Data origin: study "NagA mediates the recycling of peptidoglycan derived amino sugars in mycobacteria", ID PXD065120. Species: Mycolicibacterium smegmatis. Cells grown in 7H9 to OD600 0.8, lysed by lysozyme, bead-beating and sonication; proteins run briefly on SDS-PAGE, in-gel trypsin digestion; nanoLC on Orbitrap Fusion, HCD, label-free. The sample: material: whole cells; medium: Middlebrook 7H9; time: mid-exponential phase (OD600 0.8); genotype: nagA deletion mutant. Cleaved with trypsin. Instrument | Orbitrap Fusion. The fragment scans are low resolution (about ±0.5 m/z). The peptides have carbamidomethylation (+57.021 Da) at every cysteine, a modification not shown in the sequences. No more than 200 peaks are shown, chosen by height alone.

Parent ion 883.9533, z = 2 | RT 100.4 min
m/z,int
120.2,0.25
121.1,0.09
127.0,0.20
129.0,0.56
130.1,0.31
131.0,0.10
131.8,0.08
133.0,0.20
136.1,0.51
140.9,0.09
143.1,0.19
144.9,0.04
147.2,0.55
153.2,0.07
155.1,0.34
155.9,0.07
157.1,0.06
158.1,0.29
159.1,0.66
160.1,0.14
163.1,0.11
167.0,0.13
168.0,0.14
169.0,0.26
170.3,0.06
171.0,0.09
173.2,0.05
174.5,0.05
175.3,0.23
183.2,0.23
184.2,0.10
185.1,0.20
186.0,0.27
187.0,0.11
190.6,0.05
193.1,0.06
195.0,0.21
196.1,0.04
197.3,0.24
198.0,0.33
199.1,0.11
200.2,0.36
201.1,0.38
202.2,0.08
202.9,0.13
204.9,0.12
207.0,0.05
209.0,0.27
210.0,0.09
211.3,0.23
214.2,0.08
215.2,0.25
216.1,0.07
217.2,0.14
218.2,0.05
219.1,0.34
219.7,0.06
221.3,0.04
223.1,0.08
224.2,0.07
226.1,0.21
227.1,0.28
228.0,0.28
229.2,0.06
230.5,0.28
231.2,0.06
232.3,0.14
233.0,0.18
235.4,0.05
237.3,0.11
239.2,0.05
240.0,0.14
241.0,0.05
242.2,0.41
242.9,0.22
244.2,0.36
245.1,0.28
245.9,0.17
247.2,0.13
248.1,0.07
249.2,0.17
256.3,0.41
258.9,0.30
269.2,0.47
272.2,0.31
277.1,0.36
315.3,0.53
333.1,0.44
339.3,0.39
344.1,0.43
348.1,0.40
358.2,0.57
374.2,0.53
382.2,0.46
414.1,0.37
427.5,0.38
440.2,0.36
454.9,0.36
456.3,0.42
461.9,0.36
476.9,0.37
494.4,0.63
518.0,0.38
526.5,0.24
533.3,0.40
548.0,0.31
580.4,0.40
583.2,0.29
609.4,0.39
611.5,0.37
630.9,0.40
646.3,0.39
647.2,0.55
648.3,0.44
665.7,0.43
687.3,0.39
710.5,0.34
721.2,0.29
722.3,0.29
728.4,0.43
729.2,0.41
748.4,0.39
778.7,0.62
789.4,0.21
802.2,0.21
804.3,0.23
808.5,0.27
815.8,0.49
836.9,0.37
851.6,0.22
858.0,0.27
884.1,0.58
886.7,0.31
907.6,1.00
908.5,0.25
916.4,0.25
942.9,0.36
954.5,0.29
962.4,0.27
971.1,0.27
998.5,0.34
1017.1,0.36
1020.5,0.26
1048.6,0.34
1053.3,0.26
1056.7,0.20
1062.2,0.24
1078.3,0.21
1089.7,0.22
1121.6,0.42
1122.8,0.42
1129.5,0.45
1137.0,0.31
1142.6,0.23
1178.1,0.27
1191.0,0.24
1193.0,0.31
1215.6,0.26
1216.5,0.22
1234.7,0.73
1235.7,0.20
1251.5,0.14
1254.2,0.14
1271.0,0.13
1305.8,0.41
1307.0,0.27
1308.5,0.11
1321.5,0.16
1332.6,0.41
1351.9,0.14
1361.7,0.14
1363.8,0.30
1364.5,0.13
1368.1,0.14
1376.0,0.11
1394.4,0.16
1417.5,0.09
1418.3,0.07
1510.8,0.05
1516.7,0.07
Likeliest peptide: NAM[+15.9949]EALTLANLDAYLK
Certainty: 99%
Modified residues: oxidation on M3
Elemental formula: C77H127N19O26S
Precursor mass error: +0.0 ppm
Intensity explained: 17%
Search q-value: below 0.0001
Measured neutral mass: 1765.892 Da
Order not shown by the fragments: N1-A2, A9-L11, A13-L15
Fragment annotation: imm Y 136.1, y1 147.2, a2 158.1, b2-NH3 169.0, b2 186.0, y2-H2O 242.2, b3 333.1, y4 494.4, b5 533.3, y5 609.4, b6 646.3, y8 907.6, y8 isotope 908.5, y9 1020.5, y10 1121.6, y11 1234.7, y11 isotope 1235.7, y12 1305.8, y12 isotope 1307.0